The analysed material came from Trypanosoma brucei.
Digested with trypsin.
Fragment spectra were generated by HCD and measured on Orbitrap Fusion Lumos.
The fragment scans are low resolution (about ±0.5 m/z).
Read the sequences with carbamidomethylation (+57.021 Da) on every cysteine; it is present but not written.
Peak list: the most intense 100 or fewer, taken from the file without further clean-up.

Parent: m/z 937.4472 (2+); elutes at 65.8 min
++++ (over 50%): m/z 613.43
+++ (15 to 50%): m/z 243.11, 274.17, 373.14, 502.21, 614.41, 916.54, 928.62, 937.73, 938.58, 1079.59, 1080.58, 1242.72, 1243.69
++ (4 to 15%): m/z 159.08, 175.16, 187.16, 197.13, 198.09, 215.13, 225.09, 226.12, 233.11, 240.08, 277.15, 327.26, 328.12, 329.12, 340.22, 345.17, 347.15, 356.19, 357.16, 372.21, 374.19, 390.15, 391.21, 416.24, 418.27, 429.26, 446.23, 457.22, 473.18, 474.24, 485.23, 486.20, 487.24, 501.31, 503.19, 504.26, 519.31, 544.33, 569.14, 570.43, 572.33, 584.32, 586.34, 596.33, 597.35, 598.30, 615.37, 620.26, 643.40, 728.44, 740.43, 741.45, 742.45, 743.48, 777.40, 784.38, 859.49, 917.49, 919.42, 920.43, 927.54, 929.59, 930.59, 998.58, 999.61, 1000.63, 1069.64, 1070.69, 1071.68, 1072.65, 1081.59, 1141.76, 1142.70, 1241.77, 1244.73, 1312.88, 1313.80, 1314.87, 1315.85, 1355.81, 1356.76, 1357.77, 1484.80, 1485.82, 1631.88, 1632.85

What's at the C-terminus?
The residue is arginine (R).

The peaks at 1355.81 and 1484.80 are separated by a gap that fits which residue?
The gap amounts to 128.99; the matching residue is glutamate (E) at residue mass 129.04.

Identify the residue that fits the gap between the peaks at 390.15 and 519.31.
Observed difference: 129.16. Matching residue: glutamate (E). Residue mass: 129.04.

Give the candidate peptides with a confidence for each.
* QNFELYYGMDPLEVR: almost certain

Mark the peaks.
613.43 y5, 614.41 y5 M+1, 1243.69 b10-H2O, 1242.72 y10, 916.54 y8, 1079.59 y9, 502.21 b4-NH3, 373.14 b3-NH3, 1080.58 y9 M+1, 274.17 y2, 243.11 b2, 928.62 precursor-H2O++, 1355.81 y11, 1244.73 b10-H2O M+1, 917.49 y8 M+1, 175.16 y1, 1356.76 y11 M+1, 501.31 b4-H2O, 225.09 b2-H2O, 390.15 b3, 728.44 y6, 519.31 b4, 372.21 b3-H2O, 1632.85 y13 M+1, 1484.80 y12, 503.19 b4-NH3 M+1, 998.58 b8-NH3, 374.19 b3-NH3 M+1, 215.13 a2, 859.49 y7, 777.40 b6-H2O, 596.33 y5-NH3, 1631.88 y13